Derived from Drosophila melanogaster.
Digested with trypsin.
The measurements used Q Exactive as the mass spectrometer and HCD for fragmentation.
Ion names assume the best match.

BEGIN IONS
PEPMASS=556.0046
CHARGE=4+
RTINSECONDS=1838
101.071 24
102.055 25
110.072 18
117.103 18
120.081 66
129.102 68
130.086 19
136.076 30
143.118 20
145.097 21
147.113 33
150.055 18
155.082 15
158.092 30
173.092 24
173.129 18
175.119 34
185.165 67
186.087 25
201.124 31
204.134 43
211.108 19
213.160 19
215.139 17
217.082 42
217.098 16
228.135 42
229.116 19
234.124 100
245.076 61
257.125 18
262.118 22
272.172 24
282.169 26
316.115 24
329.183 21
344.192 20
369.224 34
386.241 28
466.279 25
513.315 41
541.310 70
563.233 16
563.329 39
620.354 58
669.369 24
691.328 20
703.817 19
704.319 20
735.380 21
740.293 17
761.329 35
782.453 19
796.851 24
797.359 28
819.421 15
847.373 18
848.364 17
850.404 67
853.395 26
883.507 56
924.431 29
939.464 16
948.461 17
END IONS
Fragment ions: y1 +K at 147.113 | y2 +G at 204.134 | y5 +DED at 563.233 | y6 +K at 691.328 | y7 +K at 819.421 | y8 +E at 948.461 | y12^2 at 703.817 | y13^2 +D at 761.329 | y14^2 +A at 796.851 | y15^2 +T at 847.373 | b2 +VL at 213.160 | y1-H2O at 129.102 | y1-NH3 at 130.086 | a2 at 185.165 | immonium E at 102.055 | y12^2 M+1 at 704.319 | y14^2 M+1 at 797.359
Shortlist: {"VLDEATADDDEVEKKDEDGK": 0.99}
Modifications: none
Theoretical neutral mass: 2219.9917 Da
Precursor mass error: -1.1 ppm
Intensity explained: 25%